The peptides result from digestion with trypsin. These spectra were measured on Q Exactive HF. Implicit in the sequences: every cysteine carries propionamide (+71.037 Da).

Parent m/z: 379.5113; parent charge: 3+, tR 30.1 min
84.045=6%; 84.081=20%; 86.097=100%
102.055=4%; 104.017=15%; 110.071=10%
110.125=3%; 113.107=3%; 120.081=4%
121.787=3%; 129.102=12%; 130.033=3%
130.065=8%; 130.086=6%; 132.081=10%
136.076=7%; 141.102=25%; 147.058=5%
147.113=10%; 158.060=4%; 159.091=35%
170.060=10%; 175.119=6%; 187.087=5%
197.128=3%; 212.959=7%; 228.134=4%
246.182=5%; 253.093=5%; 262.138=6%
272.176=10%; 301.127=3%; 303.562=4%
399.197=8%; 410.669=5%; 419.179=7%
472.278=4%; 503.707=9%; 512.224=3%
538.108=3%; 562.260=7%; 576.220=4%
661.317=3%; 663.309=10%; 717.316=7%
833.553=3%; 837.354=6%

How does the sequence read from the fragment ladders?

For the precursor at m/z 379.5113 in charge state 3+, the neutral mass is 1135.512 Da.

Here is the y series, read from the C-terminus and starting from water plus a proton (19.018):
y1 147.113: +128.095 = K
y2 262.138: +115.025 = D
y3 399.197: +137.059 = H
y4 562.260: +163.063 = Y
y5 663.309: +101.049 = T
y6 837.354: +174.045 = C(+71.04)
From the end of the y ladder to the whole peptide (MH+): 299.17 = a gap consistent with L/I + W

Combined: (299.17 Da)CTYHDK. These steps give only the mass of each gap.

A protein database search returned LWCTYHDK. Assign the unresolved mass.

LW accounts for the 299.17 gap (calc. 299.163).
Peptide mass: 1135.512 Da (calculated).

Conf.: 99%
Assignments: 84.081: immonium K-17, 86.097: immonium L/I, 110.071: immonium H, 129.102: y1-18, 130.086: y1-17, 136.076: immonium Y, 147.113: y1, 159.091: immonium W, 253.093: int(HD), 262.138: y2, 272.176: a2, 301.127: int(YH), 399.197: y3, 410.669: y6-17^2+, 419.179: y6^2+, 503.707: y7-17^2+, 512.224: y7^2+, 562.260: y4, 576.220: int(CTYH), 663.309: y5, 837.354: y6